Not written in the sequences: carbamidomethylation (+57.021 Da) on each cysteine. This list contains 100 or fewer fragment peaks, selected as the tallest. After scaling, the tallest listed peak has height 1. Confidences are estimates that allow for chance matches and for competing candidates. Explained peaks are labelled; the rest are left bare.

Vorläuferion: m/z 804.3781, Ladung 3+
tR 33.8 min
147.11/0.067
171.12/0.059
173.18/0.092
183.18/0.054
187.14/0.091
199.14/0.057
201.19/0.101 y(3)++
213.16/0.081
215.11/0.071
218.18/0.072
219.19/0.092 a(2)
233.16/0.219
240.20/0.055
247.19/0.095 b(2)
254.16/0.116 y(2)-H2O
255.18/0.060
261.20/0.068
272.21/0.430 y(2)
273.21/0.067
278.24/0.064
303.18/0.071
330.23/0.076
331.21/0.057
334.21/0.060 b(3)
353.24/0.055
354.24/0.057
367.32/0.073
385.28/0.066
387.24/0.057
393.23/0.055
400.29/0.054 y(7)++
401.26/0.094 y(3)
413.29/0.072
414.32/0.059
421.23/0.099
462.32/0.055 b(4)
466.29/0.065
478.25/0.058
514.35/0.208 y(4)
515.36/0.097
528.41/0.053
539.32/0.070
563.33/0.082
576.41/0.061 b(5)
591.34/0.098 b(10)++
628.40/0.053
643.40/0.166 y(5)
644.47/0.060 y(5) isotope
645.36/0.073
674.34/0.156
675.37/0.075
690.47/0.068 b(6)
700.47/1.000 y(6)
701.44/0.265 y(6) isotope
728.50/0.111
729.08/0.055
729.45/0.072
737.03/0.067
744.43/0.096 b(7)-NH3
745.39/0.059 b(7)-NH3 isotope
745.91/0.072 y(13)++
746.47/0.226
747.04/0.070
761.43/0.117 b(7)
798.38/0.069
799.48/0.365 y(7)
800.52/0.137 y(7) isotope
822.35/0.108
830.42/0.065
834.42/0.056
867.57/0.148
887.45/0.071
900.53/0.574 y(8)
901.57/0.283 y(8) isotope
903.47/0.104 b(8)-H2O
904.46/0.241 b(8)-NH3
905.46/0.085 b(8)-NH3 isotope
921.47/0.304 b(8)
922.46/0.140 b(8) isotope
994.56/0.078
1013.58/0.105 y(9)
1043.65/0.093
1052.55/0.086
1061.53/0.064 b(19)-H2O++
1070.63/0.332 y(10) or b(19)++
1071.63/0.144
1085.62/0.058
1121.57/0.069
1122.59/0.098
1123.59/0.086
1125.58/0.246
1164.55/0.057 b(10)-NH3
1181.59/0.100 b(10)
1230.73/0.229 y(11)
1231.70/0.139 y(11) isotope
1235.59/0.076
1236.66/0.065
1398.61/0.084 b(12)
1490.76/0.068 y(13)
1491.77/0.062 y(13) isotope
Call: VFSQNNACPYCGLTVGELEPR
Confidence in the match: near certain
Molecular formula: C103H159N29O34S2; Theoretical neutral mass: 2410.1046 Da; Protein match: UvrABC system protein A (uvrA, A9A4M2); Location: 245-265; Precursor neutral mass: 2410.112 Da

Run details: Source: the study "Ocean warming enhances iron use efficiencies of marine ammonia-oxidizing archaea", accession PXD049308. The sample material stems from Nitrosopumilus maritimus SCM1. The sample: strain: SCM1; material: whole cells; medium: trace metal clean medium with 1 mM ammonia. Protease: trypsin. Data acquired on Orbitrap Fusion. Fragment masses are of low resolution, good to about 0.5 m/z.